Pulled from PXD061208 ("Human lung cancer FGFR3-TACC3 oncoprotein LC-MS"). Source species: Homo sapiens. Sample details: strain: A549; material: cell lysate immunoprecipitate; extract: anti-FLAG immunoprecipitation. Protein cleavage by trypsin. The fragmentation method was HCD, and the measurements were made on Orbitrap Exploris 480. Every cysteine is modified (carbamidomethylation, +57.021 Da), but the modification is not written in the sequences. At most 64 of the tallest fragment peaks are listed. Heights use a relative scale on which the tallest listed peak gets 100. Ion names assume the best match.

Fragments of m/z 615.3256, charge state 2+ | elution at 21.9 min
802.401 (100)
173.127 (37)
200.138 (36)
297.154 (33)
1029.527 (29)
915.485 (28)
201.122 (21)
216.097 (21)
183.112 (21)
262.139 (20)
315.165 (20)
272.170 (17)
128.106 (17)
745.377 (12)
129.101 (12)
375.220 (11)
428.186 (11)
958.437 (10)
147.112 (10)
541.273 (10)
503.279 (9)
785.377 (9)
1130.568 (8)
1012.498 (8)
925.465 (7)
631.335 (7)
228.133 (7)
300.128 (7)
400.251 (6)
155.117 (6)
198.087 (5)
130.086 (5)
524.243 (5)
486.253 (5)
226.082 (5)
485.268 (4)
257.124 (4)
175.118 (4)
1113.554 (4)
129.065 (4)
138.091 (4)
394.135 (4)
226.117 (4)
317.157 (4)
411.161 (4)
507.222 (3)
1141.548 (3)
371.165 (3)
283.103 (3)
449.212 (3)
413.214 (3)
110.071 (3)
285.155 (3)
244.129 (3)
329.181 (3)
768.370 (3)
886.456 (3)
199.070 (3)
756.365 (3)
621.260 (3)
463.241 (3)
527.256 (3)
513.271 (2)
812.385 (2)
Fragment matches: 147.112 -> y1 | 262.139 -> y2 | 375.220 -> y3 | 503.279 -> y4 | 631.335 -> y5 | 745.377 -> y6 | 802.401 -> y7 | 915.485 -> y8 | 1029.527 -> y9 | 1130.568 -> y10 | 201.122 -> b2 | 315.165 -> b3 | 485.268 -> b5 | 129.101 -> y1-H2O | 130.086 -> y1-NH3 | 244.129 -> y2-H2O | 486.253 -> y4-NH3 | 785.377 -> y7-NH3 | 1012.498 -> y9-NH3 | 1113.554 -> y10-NH3 | 183.112 -> b2-H2O | 297.154 -> b3-H2O | 173.127 -> a2 | 198.087 -> int. TN-H2O | 200.138 -> int. NI-CO | 216.097 -> int. TN | 228.133 -> int. NI | 257.124 -> int. QQ | 285.155 -> int. NIG | 300.128 -> int. GNQ | 329.181 -> int. TNI | 371.165 -> int. NQQ | 413.214 -> int. IGNQ | 428.186 -> int. GNQQ
Top candidate: VTNIGNQQIDK
Confidence in the match: 99%
Other candidates: none
PTMs: none
Chemical formula: C51H88N16O19
Bond coverage: 10 of 10